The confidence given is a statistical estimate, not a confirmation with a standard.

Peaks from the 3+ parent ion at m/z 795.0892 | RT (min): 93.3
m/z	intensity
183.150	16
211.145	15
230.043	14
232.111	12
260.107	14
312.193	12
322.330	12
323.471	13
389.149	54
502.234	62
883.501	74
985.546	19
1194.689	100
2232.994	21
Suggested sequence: [Carbamidomethyl]-MAEILSGTETVPLTPVAQEALR (low)
Peak assignments:
883.501,y8
1194.689,y11
260.107,b2
389.149,b3
502.234,b4
232.111,a2
183.150,PL-CO internal
211.145,PL internal
312.193,PLT internal

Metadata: Material from Mus musculus was analysed. Digestion was done with trypsin. Instrument used: Q Exactive.